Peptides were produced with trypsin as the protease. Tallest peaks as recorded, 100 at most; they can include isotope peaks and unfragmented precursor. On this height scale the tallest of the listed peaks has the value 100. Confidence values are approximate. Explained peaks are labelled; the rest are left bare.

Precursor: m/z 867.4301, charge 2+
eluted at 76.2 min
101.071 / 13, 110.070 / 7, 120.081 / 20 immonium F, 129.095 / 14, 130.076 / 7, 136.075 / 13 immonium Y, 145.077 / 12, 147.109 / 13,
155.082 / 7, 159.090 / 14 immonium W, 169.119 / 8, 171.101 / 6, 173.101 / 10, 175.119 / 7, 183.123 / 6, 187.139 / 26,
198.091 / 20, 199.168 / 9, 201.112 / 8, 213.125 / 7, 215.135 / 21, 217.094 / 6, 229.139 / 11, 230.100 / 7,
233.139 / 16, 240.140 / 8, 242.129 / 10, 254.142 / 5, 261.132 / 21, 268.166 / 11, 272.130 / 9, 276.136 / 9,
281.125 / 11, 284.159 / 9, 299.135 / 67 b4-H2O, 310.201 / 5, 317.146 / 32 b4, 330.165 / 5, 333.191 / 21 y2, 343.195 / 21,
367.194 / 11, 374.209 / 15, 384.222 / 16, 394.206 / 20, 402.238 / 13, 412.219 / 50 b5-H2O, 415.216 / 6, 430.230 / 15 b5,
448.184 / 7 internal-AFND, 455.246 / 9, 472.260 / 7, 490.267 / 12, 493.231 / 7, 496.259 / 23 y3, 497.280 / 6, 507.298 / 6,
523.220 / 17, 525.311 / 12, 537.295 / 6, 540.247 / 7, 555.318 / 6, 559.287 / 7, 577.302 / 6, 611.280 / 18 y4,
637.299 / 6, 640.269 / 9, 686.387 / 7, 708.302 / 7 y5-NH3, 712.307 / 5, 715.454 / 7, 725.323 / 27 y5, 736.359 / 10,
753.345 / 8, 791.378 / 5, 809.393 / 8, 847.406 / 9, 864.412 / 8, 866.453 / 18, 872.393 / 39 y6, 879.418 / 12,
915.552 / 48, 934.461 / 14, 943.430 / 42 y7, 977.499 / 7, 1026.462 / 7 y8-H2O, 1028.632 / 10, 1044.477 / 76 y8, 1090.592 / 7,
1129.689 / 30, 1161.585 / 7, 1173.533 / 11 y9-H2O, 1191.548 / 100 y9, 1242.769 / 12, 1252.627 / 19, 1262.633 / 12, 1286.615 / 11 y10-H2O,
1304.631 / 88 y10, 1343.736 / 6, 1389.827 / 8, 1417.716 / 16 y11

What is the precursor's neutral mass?
1732.846 Da, found by subtracting 1.00728 from the m/z and multiplying the difference by 2.

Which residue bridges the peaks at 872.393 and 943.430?
The gap comes to 71.037. The residue that fits is alanine (A), residue mass 71.037.

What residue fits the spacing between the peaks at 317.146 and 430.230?
A gap of 113.084 fits leucine or isoleucine (L/I), residue mass 113.084.

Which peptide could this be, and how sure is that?
* GSATILFTAFNDYWK 99%

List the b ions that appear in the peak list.
b4 and b5.

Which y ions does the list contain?
y2, y3, y4, y5, y6, y7, y8, y9, y10 and y11.

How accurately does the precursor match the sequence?
m/z calculated: 867.4303. Resulting error: -0.2 ppm.

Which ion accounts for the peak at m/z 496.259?
The peak at m/z 496.259 belongs to y3, i.e. the last 3 residues (YWK), charge 1+.